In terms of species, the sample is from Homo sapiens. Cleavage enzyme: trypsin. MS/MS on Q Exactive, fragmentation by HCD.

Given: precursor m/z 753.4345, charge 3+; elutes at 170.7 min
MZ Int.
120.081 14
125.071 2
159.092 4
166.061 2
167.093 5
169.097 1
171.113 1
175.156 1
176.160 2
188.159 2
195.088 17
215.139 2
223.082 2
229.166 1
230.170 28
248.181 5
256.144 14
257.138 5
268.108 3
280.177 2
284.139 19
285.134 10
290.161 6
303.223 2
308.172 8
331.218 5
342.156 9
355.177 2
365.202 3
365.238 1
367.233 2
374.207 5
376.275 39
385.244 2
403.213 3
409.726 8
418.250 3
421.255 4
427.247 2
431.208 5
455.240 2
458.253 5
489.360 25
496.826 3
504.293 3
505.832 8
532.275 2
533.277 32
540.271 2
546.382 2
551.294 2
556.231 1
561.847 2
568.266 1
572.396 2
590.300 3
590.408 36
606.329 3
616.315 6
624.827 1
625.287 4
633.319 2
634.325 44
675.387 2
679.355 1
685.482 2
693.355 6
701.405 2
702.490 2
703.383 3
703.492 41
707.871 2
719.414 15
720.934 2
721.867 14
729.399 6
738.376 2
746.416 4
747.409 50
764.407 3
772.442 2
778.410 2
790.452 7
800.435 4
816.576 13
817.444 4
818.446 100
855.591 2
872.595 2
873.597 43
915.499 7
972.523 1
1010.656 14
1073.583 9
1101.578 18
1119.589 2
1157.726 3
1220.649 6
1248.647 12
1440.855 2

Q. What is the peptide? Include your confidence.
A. (tmt)-TSDTIAPWFHGILTLK(tmt) 99%

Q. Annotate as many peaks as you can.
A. 376.28: y1 +K(tmt); 489.36: y2 +L; 590.41: y3 +T; 703.49: y4 +L; 816.58: y5 +I; 873.60: y6 +G; 1010.66: y7 +H; 505.83: y7++; 1157.73: y8 +F; 1440.86: y10 +PW; 720.93: y10++; 331.22: b1 +(tmt)-T; 418.25: b2 +S; 533.28: b3 +D; 634.33: b4 +T; 747.41: b5 +I; 818.45: b6 +A; 915.50: b7 +P; 1101.58: b8 +W; 1248.65: b9 +F; 693.36: b10++ +H; 721.87: b11++ +G; 778.41: b12++ +I; 572.40: y3-H2O; 685.48: y4-H2O; 855.59: y6-H2O; 496.83: y7-H2O++; 616.32: b4-H2O; 729.40: b5-H2O; 800.44: b6-H2O; 303.22: a1; 606.33: a4; 719.41: a5; 790.45: a6; 1073.58: a8; 1220.65: a9; 167.09: int(HG-CO); 169.10: int(AP); 171.11: int(GI); 195.09: int(HG); 215.14: int(TI); 256.14: int(PW-CO); 257.14: int(FH-CO); 284.14: int(PW); 285.13: int(FH); 308.17: int(HGI); 342.16: int(FHG); 355.18: int(APW); 385.24: int(GILT); 421.26: int(HGIL); 431.21: int(PWF); 455.24: int(FHGI); 568.27: int(PWFH); 625.29: int(PWFHG); 738.38: int(PWFHGI); 120.08: imm(F); 159.09: imm(W); 230.17: whole tag

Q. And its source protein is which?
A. SH2 domain-containing protein 4A (SH2D4A, Q9H788), residues 340 to 355.

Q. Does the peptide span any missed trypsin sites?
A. Missed sites: 0.

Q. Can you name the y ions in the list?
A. y1, y2, y3, y4, y5, y6, y7, y8 and y10.

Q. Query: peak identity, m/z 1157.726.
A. At m/z 1157.726: y8, corresponding to the last 8 residues (FHGILTLK), charge 1+.